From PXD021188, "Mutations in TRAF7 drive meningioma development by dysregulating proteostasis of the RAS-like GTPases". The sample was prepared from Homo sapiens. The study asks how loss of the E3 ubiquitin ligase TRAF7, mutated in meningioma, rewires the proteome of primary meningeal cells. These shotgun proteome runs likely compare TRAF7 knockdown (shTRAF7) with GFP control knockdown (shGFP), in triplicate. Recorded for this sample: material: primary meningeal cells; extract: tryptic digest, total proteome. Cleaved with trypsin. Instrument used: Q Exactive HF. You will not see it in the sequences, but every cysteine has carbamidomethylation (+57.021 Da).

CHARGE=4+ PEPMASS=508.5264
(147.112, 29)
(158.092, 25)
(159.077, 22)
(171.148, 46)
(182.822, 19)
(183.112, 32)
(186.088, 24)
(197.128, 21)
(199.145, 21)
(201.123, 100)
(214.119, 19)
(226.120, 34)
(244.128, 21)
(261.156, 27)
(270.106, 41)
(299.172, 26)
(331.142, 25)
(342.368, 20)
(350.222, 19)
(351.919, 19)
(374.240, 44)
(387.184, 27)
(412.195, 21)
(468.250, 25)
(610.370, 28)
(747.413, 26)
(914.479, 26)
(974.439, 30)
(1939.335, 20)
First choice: GTEVVVCAVNALAHHVLNK
How sure: 90%
PTMs: only the fixed ones
Precursor mass error: +1.7 ppm
Intensity explained: 43%
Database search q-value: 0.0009
Protein match: Mitochondrial enolase superfamily member 1 (ENOSF1, Q7L5Y1)
Position in protein: 61-79
Neutral mass: 2030.076 Da
Ion assignments:
- y1, 147.112
- b2, 159.077
- y2-NH3, 244.128
- y2, 261.156
- b3-H2O, 270.106
- NAL internal, 299.172
- VCA internal, 331.142
- HVL internal, 350.222
- y3, 374.240
- b4, 387.184
- b5-H2O, 468.250
- y5, 610.370
- y6, 747.413